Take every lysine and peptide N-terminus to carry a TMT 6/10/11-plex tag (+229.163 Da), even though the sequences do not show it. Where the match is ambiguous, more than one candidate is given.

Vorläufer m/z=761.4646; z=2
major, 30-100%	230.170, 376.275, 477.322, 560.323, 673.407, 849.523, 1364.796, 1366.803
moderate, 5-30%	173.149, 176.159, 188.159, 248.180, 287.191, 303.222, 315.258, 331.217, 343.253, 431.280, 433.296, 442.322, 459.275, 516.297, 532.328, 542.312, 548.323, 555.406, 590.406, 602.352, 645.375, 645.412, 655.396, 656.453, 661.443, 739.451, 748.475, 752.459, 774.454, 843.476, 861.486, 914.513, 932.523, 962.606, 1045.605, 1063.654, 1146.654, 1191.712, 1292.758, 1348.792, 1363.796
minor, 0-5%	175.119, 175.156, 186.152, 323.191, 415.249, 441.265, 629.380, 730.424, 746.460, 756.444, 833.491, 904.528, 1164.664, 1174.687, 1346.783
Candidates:
1. TQTITSALTK, 99%
Monoisotopic mass: 1520.9180 Da; Precursor mass error: -2.2 ppm; Species: Drosophila melanogaster; Observed mass: 1520.915 Da
Ion assignments:
- 376.275: y1+
- 477.322: y2+
- 590.406: y3+
- 661.443: y4+
- 748.475: y5+
- 849.523: y6+
- 962.606: y7+
- 1063.654: y8+
- 532.328: y8++
- 1191.712: y9+
- 331.217: b1+
- 459.275: b2+
- 560.323: b3+
- 673.407: b4+
- 774.454: b5+
- 861.486: b6+
- 932.523: b7+
- 1045.605: b8+
- 1146.654: b9+
- 1174.687: y9-NH3+
- 441.265: b2-H2O+
- 542.312: b3-H2O+
- 655.396: b4-H2O+
- 756.444: b5-H2O+
- 843.476: b6-H2O+
- 914.513: b7-H2O+
- 303.222: a1+
- 431.280: a2+
- 645.412: a4+
- 746.460: a5+
- 833.491: a6+
- 904.528: a7+
- 752.459: parent-H2O++
- 230.170: tag ion

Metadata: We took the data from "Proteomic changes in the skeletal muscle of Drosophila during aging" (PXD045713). The specimen is from Drosophila melanogaster. Sample conditions: run type: fraction series; strain: w1118; material: thorax (skeletal muscle), male; mixed conditions: age 1 week and 8 weeks; fraction: 3. The proteins had been digested by trypsin. Acquisition details: instrument Orbitrap Fusion, fragmentation HCD.